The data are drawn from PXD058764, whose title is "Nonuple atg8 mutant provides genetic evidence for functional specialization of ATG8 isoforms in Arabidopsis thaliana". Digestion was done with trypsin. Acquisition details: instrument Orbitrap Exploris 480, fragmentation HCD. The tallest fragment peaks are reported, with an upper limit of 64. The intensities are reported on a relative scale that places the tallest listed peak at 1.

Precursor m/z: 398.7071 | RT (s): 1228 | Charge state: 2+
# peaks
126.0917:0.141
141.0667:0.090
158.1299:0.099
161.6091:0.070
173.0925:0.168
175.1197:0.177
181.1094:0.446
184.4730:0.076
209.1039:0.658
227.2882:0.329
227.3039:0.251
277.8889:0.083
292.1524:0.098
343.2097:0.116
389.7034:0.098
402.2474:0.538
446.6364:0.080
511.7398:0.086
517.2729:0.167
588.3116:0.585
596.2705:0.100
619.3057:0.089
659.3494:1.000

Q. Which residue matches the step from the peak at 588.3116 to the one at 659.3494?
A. The gap equals 71.0378 and corresponds to alanine (A), which has a residue mass of 71.0371.

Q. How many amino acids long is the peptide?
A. Its length is 8 residues.

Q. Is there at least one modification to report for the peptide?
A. None.

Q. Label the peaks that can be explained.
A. {"175.1197": "y1", "181.1094": "a2", "209.1039": "b2", "389.7034": "precursor-H2O^2", "402.2474": "y4", "517.2729": "y5", "588.3116": "y6", "659.3494": "y7"}

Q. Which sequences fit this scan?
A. HAADGLGR
Est. probability: 0.99